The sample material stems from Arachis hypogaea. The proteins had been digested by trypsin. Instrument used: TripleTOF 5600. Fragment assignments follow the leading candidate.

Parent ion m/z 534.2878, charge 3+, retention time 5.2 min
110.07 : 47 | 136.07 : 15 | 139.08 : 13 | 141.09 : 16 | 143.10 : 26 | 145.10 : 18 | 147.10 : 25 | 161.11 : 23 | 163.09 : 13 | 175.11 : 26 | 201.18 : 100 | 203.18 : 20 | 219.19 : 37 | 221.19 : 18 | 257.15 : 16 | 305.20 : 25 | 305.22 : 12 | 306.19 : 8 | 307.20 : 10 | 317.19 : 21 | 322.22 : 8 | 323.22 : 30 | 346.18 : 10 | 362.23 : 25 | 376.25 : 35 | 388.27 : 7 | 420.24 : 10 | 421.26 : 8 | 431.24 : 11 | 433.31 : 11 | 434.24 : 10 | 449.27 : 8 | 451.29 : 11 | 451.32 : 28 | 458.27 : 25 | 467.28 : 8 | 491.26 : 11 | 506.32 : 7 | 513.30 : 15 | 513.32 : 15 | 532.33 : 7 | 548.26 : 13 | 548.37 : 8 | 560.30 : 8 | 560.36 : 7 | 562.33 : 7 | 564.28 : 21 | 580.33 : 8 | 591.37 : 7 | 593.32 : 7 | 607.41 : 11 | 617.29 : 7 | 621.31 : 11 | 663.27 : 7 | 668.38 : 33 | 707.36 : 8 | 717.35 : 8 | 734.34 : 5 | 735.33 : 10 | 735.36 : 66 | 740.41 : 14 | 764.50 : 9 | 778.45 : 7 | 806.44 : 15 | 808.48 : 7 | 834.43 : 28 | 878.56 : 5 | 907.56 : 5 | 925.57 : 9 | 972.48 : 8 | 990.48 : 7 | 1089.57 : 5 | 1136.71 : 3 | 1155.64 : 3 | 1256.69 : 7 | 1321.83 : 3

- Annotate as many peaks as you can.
  451.32 -> y1, 668.38 -> y3, 362.23 -> b1, 449.27 -> b2, 564.28 -> b3, 621.31 -> b4, 735.36 -> b5, 834.43 -> b6, 433.31 -> y1-H2O, 717.35 -> b5-H2O, 593.32 -> a4, 707.36 -> a5

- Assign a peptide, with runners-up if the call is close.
  1. (+304.21)-GSN(+0.98)GNVVGC(+57.02)K(+304.21), firm